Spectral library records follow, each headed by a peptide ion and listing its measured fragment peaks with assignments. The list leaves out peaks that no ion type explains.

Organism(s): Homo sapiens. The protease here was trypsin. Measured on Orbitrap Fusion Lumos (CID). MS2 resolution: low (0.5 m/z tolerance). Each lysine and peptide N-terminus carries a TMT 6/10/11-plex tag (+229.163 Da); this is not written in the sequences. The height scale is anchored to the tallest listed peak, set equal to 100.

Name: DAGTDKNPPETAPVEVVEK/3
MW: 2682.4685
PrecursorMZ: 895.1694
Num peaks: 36
345.22 11 b1
376.27 15 y1
505.37 17 y2
581.09 64 b7++
604.36 24 y3
629.49 33 b8++
689.39 62 b5
690.45 20 b5 isotope
703.44 20 y4
742.63 40 b10++
762.74 80 y12++
793.09 40 b11++
819.57 31 y13++
828.72 96 b12++
832.50 20 y5
877.43 61 b13++
889.30 12 p-H2O+++
991.23 37 b15++
998.31 100 y14++
1028.66 87 y7
1029.62 51 y7 isotope
1040.86 28 b16++
1046.55 11 b6
1090.47 13 b17++
1099.67 28 y8
1134.96 10 y17++
1154.89 30 b18++
1160.60 53 b7
1161.67 35 b7 isotope
1170.37 18 y18++
1200.69 17 y9
1201.84 10 y9 isotope
1426.80 11 y11
1427.84 10 y11 isotope
1523.89 25 y12
1524.94 23 y12 isotope
Confidence: almost certain